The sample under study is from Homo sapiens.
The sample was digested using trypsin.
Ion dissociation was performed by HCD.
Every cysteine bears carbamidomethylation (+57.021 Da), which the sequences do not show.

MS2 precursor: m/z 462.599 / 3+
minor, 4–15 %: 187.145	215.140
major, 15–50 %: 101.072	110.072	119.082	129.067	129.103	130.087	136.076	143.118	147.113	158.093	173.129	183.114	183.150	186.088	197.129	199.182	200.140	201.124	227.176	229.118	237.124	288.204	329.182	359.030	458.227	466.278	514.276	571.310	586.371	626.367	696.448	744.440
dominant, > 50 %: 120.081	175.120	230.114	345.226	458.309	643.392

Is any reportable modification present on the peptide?
Modifications to report: none.

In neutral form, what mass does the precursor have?
1384.775 Da, i.e. (m/z − 1.00728) × 3.

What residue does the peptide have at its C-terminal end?
Arginine, symbol R.

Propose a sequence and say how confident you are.
TQVELATGQLGLR
Certainty: 99%

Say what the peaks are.
immonium Q: 101.072
y1-NH3: 158.093
y1: 175.120
internal GQ: 186.088
internal VE-CO: 201.124
internal VE: 229.118
b2: 230.114
y2: 288.204
b3: 329.182
y3: 345.226
b4: 458.227
y4: 458.309
b5: 571.310
y5: 586.371
y6-NH3: 626.367
y6: 643.392
y7: 744.440

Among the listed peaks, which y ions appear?
y1, y2, y3, y4, y5, y6 and y7.

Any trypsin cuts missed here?
No site was missed.